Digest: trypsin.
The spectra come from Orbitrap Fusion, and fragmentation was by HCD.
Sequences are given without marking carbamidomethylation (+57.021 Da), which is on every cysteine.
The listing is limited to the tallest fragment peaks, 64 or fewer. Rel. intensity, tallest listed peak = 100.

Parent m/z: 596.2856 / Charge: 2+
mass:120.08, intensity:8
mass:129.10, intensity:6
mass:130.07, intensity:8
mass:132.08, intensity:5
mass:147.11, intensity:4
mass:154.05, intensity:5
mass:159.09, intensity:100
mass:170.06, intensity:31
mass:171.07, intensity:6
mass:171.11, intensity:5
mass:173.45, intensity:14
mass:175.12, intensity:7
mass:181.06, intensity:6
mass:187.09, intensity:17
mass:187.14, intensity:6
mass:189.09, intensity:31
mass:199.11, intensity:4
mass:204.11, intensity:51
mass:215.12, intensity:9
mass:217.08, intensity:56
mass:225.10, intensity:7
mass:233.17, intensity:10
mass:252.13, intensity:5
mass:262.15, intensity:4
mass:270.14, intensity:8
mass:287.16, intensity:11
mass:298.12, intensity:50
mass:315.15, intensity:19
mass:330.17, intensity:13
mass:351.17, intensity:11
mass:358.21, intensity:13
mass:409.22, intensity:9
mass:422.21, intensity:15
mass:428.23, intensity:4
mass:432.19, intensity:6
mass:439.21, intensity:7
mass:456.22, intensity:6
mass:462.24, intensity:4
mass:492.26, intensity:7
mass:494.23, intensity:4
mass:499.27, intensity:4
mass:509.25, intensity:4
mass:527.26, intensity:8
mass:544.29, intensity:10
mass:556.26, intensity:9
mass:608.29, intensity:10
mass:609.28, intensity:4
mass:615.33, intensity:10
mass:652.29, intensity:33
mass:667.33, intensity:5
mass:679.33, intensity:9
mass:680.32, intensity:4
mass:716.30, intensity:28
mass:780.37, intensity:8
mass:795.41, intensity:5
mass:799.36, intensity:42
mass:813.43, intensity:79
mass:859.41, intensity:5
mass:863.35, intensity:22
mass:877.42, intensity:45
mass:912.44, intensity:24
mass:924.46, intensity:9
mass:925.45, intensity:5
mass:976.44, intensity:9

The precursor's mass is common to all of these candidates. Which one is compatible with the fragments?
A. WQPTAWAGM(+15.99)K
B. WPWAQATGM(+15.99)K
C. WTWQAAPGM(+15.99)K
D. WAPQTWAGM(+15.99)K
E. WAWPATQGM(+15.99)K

Option A. Totals of matched b and y ions: 9 for A, 2 for B, 2 for C, 4 for D and 2 for E.

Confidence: 0.99
Fragment assignments: 129.10 y1-H2O; 147.11 y1; 159.09 immonium W; 298.12 b2-NH3; 315.15 b2; 351.17 y3; 358.21 y4-CH4SO; 422.21 y4; 439.21 y8²⁺; 456.22 int. PTAW; 494.23 y9-H2O²⁺; 527.26 int. PTAWA; 544.29 y5-CH4SO; 608.29 y5; 615.33 y6-CH4SO; 679.33 y6; 780.37 y7; 813.43 y8-CH4SO; 859.41 y8-H2O; 877.42 y8